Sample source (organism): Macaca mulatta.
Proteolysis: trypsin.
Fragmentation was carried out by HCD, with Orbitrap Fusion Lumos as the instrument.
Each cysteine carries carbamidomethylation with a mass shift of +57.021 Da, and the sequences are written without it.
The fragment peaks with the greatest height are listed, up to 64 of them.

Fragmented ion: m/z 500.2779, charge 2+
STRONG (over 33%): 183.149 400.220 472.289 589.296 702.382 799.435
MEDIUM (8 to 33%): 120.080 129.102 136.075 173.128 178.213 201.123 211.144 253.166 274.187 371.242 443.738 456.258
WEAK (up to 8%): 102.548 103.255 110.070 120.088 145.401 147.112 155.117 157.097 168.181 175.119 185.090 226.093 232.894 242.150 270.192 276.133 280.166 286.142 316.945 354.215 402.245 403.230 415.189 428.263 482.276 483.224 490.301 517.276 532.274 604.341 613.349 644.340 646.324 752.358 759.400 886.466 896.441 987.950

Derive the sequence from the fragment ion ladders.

The precursor's neutral mass is 998.541 Da, given m/z 500.2779 and charge 2+.

y ladder as read from the C-terminus, with water plus a proton (19.018) as the base:
y1 175.119: +156.101 = R
y2 274.187: +99.068 = V
y3 403.230: +129.043 = E
y4 532.274: +129.044 = E
y5 589.296: +57.022 = G
y6 702.382: +113.086 = L/I
y7 799.435: +97.053 = P
y8 886.466: +87.031 = S
The gap from the last y ion to the whole peptide (MH+) is 113.08, which corresponds to L/I

The sequence assigned to this spectrum is LSPLGEEVR, and its computed mass is 998.540 Da. The masses do not tell L from I, so that choice is not read from the ladders.

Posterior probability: 0.99
Peak assignments: 400.220 (y7++), 589.296 (y5+), 799.435 (y7+), 702.382 (y6+), 183.149 (int PL-CO), 201.123 (b2+), 211.144 (int PL), 173.128 (a2+), 274.187 (y2+), 443.738 (y8++), 175.119 (y1+), 886.466 (y8+), 286.142 (y5-H2O++), 280.166 (b3-H2O+), 532.274 (y4+), 403.230 (y3+)